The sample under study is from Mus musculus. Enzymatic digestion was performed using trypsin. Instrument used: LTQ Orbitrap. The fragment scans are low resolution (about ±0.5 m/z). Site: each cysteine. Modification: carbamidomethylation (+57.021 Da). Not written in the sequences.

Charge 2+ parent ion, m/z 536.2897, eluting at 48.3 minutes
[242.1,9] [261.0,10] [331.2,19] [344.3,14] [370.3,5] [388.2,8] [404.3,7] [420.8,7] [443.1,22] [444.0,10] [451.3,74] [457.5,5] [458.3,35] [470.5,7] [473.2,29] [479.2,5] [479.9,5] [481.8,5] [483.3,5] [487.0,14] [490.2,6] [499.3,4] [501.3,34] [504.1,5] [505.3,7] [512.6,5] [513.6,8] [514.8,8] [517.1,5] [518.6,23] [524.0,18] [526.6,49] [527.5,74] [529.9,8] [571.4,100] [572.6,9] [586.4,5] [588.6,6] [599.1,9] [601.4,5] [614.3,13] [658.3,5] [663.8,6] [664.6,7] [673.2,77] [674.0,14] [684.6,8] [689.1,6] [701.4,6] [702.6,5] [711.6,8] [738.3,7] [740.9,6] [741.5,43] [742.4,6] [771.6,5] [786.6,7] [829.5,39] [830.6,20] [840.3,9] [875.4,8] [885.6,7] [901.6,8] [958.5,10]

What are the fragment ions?
y2 +YR[Label:13C(6)] at 344.3; y3 +N at 458.3; y4 +L at 571.4; y6 +GI at 741.5; y7 +C at 901.6; y7(2+) at 451.3; y8 +G at 958.5; y8(2+) at 479.9; b3 +LGC at 331.2; b4 +G at 388.2; b5 +I at 501.3; b6 +L at 614.3; b4-H2O at 370.3; b5-H2O at 483.3; a6 at 586.4; precursor-H2O(2+) at 527.5; y6 M+1 at 742.4

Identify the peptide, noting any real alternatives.
  LGCGILNYR[Label:13C(6)] [0.99]

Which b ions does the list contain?
b3, b4, b5 and b6.

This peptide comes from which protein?
Presequence protease, mitochondrial (Pitrm1, Q8K411), residues 625 to 633.

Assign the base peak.
m/z: 571.4 | Ion: y4 | Description: the last 4 residues (LNYR), charge 1+